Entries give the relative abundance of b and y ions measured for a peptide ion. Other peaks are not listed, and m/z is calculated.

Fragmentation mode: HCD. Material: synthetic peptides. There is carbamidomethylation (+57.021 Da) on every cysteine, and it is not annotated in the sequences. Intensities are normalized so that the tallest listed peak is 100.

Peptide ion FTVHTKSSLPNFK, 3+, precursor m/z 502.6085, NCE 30
147.113 17 y1
243.129 3 b4^2
249.123 23 b2
253.142 11 y4^2
294.181 16 y2
309.684 1 y5^2
357.700 3 b6^2
408.224 7 y3
444.732 2 b8^2
460.764 1 y8^2
485.251 9 b4
501.274 4 b9^2
505.277 100 y4
511.287 7 y9^2
579.817 60 y10^2
586.298 6 b5
606.822 4 b11^2
618.361 11 y5
629.351 45 y11^2
679.875 62 y12^2
705.393 13 y6
714.393 5 b6
792.425 33 y7
920.520 14 y8
1001.541 3 b9
1021.568 24 y9
1158.627 2 y10

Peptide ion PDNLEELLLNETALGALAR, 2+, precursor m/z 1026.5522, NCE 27
175.119 16 y1
213.087 7 b2
246.156 16 y2
327.130 34 b3
359.240 13 y3
430.277 7 y4
440.214 31 b4
487.299 42 y5
569.257 31 b5
600.383 20 y6
671.420 19 y7
698.299 44 b6
772.468 26 y8
811.383 45 b7
901.510 36 y9
924.467 53 b8
1015.553 100 y10
1037.551 20 b9
1128.637 98 y11
1241.721 84 y12
1354.805 32 y13
1483.848 34 y14
1612.891 18 y15

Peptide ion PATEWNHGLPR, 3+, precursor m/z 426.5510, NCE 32
169.097 41 b2
175.119 59 y1
270.145 7 b3
272.172 47 y2
290.172 32 y5^2
347.193 8 y6^2
385.256 13 y3
399.187 15 b4
418.688 8 b7^2
440.233 59 y7^2
442.277 100 y4
504.754 16 y8^2
555.278 61 y9^2
579.336 44 y5
590.797 66 y10^2
693.379 33 y6
879.458 23 y7

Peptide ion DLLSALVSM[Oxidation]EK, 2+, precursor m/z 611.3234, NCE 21
147.113 17 y1
229.118 79 b2
342.202 57 b3
423.191 12 y3
429.234 14 b4
497.268 38 y9^2
500.271 12 b5
510.223 41 y4
609.291 46 y5
613.356 23 b6
722.375 47 y6
793.412 53 y7
880.444 100 y8
993.529 36 y9

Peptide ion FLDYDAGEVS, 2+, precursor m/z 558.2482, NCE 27
106.050 96 y1
205.118 57 y2
261.160 25 b2
376.187 22 b3
539.250 8 b4
654.277 25 b5
725.314 19 b6
740.310 11 y7
782.336 29 b7
911.378 100 b8
968.421 8 y9

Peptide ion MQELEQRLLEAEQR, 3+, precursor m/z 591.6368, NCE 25
175.119 1 y1
260.106 20 b2
303.178 3 y2
389.149 8 b3
432.220 1 y3
458.221 3 b7^2
502.233 1 b4
503.257 4 y4
507.788 2 y8^2
514.763 5 b8^2
571.305 2 b9^2
571.817 12 y9^2
631.276 1 b5
632.300 10 y5
635.827 2 b10^2
636.339 16 y10^2
671.345 1 b11^2
692.881 25 y11^2
735.867 1 b12^2
745.384 4 y6
757.402 100 y12^2
821.431 24 y13^2
858.468 1 y7
1028.519 1 b8

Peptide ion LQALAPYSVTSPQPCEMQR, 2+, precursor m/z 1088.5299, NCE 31
175.119 9 y1
242.150 40 b2
303.178 6 y2
313.187 100 b3
426.271 18 b4
434.218 7 y3
497.308 10 b5
820.344 41 y6
840.379 6 y14^2
1045.455 73 y8
1132.487 28 y9
1233.535 51 y10
1332.604 6 y11
1419.635 17 y12
1679.752 72 y14